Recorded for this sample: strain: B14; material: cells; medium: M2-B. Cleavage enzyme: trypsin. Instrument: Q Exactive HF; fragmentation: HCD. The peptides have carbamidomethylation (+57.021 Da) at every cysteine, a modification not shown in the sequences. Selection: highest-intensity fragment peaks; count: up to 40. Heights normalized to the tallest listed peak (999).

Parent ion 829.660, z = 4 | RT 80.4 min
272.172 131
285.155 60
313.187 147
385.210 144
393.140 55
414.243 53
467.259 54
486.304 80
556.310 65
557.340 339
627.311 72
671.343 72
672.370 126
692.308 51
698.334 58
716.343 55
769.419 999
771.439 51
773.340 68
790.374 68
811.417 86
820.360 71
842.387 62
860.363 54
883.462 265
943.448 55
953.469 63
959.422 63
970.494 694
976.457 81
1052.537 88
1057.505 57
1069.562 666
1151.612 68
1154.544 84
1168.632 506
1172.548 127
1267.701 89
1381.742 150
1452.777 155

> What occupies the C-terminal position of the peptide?
It is arginine (R).

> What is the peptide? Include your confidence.
AQLTAADGNTTGAWYDNIANVVVSNPDATLPR
Probability: 99%
Next best: -

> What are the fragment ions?
y2 (272.172); internal ANV (285.155); b3 (313.187); y7++ (385.210); internal YDN (393.140); b5-H2O (467.259); y4 (486.304); b6 (556.310); y5 (557.340); y6 (672.370); y7 (769.419); y8 (883.462); b10 (943.448); y9-NH3 (953.469); y9 (970.494); y10-NH3 (1052.537); y10 (1069.562); y11-NH3 (1151.612); b13-H2O (1154.544); y11 (1168.632); b13 (1172.548); y12 (1267.701); y13 (1381.742); y14 (1452.777)

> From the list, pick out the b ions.
b3, b6, b10 and b13.

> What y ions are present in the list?
y2, y4, y5, y6, y7, y8, y9, y10, y11, y12, y13 and y14.

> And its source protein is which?
TonB-dependent receptor, plug (PBR_0363, D8DY14), residues 953 to 984.